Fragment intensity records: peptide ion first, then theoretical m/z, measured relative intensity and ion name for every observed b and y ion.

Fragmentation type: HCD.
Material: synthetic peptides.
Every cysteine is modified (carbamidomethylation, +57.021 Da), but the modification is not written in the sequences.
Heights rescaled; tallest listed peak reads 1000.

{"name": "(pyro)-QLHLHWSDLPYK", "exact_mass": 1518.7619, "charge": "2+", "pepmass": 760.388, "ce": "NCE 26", "peaks": [[147.113, 190, "y1"], [310.176, 120, "y2"], [362.182, 720, "b3"], [407.229, 1000, "y3"], [475.266, 430, "b4"], [500.735, 140, "b8++"], [520.313, 710, "y4"], [523.259, 40, "y8++"], [557.277, 160, "b9++"], [605.804, 190, "b10++"], [612.325, 410, "b5"], [635.340, 60, "y5"], [648.330, 220, "y10++"], [687.336, 30, "b11++"], [722.372, 230, "y6"], [798.405, 200, "b6"], [885.437, 50, "b7"], [908.451, 460, "y7"], [1000.464, 750, "b8"], [1045.510, 670, "y8"], [1113.548, 730, "b9"], [1158.594, 170, "y9"], [1210.600, 60, "b10"], [1373.664, 140, "b11"]]}

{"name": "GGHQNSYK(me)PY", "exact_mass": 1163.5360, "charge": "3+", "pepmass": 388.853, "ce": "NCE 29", "peaks": [[115.050, 10, "b2"], [182.081, 80, "y1"], [252.109, 220, "b3"], [279.134, 580, "y2"], [291.125, 30, "b6++"], [292.658, 20, "y4++"], [380.168, 290, "b4"], [421.245, 1000, "y3"], [494.211, 110, "b5"], [525.754, 20, "y8++"], [581.243, 50, "b6"], [584.308, 460, "y4"], [671.340, 160, "y5"]]}

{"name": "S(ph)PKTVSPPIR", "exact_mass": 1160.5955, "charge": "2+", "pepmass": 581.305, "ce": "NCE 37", "peaks": [[175.119, 100, "y1"], [385.256, 10, "y3"], [449.279, 30, "y8++"], [482.309, 180, "y4"], [497.806, 60, "y9++"], [569.341, 260, "y5"], [668.409, 280, "y6"], [769.457, 1000, "y7"], [897.552, 80, "y8"]]}

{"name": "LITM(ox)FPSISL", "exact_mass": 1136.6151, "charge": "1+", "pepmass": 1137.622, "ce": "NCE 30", "peaks": [[219.134, 90, "y2"], [227.175, 90, "b2"], [328.223, 180, "b3"], [332.218, 60, "y3"], [475.258, 390, "b4"], [516.303, 1000, "y5"], [622.327, 400, "b5"], [663.371, 350, "y6"], [719.380, 70, "b6"], [806.412, 80, "b7"], [919.496, 60, "b8"]]}

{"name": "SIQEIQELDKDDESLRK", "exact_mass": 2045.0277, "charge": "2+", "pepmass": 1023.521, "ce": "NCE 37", "peaks": [[201.123, 520, "b2"], [303.214, 140, "y2"], [329.182, 660, "b3"], [458.225, 1000, "b4"], [503.330, 320, "y4"], [632.373, 570, "y5"], [747.400, 730, "y6"], [794.912, 140, "y13++"], [859.434, 160, "y14++"], [862.427, 660, "y7"], [923.463, 140, "y15++"], [990.521, 900, "y8"], [1105.548, 560, "y9"], [1218.632, 450, "y10"], [1475.734, 370, "y12"], [1588.818, 280, "y13"], [1717.860, 150, "y14"]]}

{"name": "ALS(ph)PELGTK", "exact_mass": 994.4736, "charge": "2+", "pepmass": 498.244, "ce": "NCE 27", "peaks": [[147.113, 90, "y1"], [185.128, 370, "b2"], [248.160, 30, "y2"], [305.182, 170, "y3"], [322.684, 150, "y6++"], [352.127, 270, "b3"], [418.266, 180, "y4"], [462.726, 140, "y8++"], [547.309, 120, "y5"], [578.222, 20, "b5"], [644.361, 1000, "y6"], [811.360, 590, "y7"], [924.444, 10, "y8"]]}

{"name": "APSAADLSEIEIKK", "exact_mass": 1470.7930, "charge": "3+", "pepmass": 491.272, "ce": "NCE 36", "peaks": [[147.113, 360, "y1"], [169.097, 350, "b2"], [256.129, 310, "b3"], [275.208, 770, "y2"], [315.713, 120, "y5++"], [327.166, 320, "b4"], [388.292, 570, "y3"], [398.203, 90, "b5"], [423.750, 90, "y7++"], [480.292, 70, "y8++"], [513.230, 530, "b6"], [517.334, 810, "y4"], [537.806, 70, "y9++"], [573.324, 80, "y10++"], [608.843, 30, "y11++"], [626.314, 80, "b7"], [630.419, 820, "y5"], [652.359, 80, "y12++"], [700.885, 30, "y13++"], [759.461, 460, "y6"], [842.389, 20, "b9"], [846.493, 1000, "y7"], [959.577, 250, "y8"], [1074.604, 250, "y9"], [1145.641, 180, "y10"], [1216.678, 30, "y11"], [1303.710, 20, "y12"]]}

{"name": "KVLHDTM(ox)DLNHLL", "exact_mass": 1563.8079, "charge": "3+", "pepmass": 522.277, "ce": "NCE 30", "peaks": [[132.102, 180, "y1"], [228.171, 60, "b2"], [239.660, 80, "b4++"], [245.186, 400, "y2"], [297.174, 240, "b5++"], [341.255, 140, "b3"], [347.698, 240, "b6++"], [382.245, 140, "y3"], [421.215, 200, "b7++"], [436.221, 60, "y7++"], [478.314, 140, "b4"], [478.729, 260, "b8++"], [486.745, 140, "y8++"], [496.288, 200, "y4"], [535.271, 200, "b9++"], [592.292, 540, "b10++"], [609.372, 120, "y5"], [612.788, 280, "y10++"], [660.822, 1000, "b11++"], [669.330, 280, "y11++"], [694.388, 60, "b6"], [717.364, 60, "b12++"], [718.864, 340, "y12++"], [724.399, 300, "y6"], [871.434, 140, "y7"], [972.482, 80, "y8"], [1069.535, 40, "b9"], [1087.509, 60, "y9"], [1183.578, 140, "b10"]]}

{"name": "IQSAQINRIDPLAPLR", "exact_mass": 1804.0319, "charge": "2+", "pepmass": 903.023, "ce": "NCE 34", "peaks": [[175.119, 140, "y1"], [242.150, 60, "b2"], [329.182, 20, "b3"], [385.256, 70, "y3"], [400.219, 20, "b4"], [456.293, 30, "y4"], [528.278, 20, "b5"], [666.430, 1000, "y6"], [781.457, 20, "y7"], [782.452, 10, "y14++"], [911.506, 30, "b8"], [1139.617, 580, "b10"], [1420.791, 30, "b13"], [1630.927, 10, "b15"]]}

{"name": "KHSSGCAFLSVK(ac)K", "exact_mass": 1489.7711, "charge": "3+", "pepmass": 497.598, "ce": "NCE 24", "peaks": [[147.113, 40, "y1"], [252.163, 30, "y4++"], [266.161, 20, "b2"], [308.705, 110, "y5++"], [317.218, 140, "y2"], [329.142, 110, "b6++"], [364.661, 340, "b7++"], [382.239, 90, "y6++"], [416.287, 120, "y3"], [417.758, 10, "y7++"], [438.195, 520, "b8++"], [440.225, 10, "b4"], [494.737, 310, "b9++"], [503.319, 1000, "y4"], [538.253, 60, "b10++"], [616.403, 700, "y5"], [657.277, 70, "b6"], [672.840, 40, "b12++"], [681.845, 30, "y12++"], [728.314, 300, "b7"], [763.471, 260, "y6"], [834.508, 70, "y7"], [875.383, 240, "b8"], [988.467, 10, "b9"]]}

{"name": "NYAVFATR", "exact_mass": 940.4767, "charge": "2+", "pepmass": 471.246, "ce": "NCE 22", "peaks": [[276.167, 20, "y2"], [278.114, 390, "b2"], [297.174, 20, "y5++"], [347.204, 70, "y3"], [349.151, 310, "b3"], [414.224, 40, "y7++"], [448.219, 60, "b4"], [494.272, 430, "y4"], [593.341, 440, "y5"], [664.378, 1000, "y6"], [827.441, 30, "y7"]]}

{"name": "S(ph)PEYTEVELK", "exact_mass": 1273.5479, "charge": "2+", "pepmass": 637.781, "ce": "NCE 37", "peaks": [[147.113, 780, "y1"], [260.197, 730, "y2"], [265.058, 150, "b2"], [389.239, 290, "y3"], [394.101, 160, "b3"], [488.308, 330, "y4"], [554.282, 90, "y9++"], [617.350, 220, "y5"], [718.398, 520, "y6"], [881.461, 1000, "y7"], [1010.504, 230, "y8"], [1107.557, 40, "y9"]]}

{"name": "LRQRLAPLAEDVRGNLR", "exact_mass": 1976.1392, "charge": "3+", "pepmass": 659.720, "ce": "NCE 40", "peaks": [[175.119, 230, "y1"], [270.192, 40, "b2"], [277.680, 60, "b4++"], [288.203, 20, "y2"], [308.188, 30, "y5++"], [357.722, 1000, "y6++"], [369.740, 20, "b6++"], [415.236, 60, "y7++"], [418.267, 20, "b7++"], [459.267, 140, "y4"], [474.809, 20, "b8++"], [510.327, 20, "b9++"], [515.275, 10, "y9++"], [554.352, 20, "b4"], [574.849, 30, "b10++"], [620.344, 60, "y11++"], [632.362, 170, "b11++"], [655.862, 40, "y12++"], [681.896, 10, "b12++"], [712.404, 40, "y13++"], [714.437, 20, "y6"], [845.479, 10, "b15++"], [1148.690, 20, "b10"], [1263.717, 20, "b11"]]}

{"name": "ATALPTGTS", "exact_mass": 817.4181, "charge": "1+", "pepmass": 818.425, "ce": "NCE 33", "peaks": [[173.092, 30, "b2"], [207.098, 10, "y2"], [244.129, 120, "b3"], [264.119, 20, "y3"], [357.213, 40, "b4"], [365.167, 60, "y4"], [462.219, 1000, "y5"], [575.304, 80, "y6"], [612.335, 20, "b7"], [713.383, 10, "b8"]]}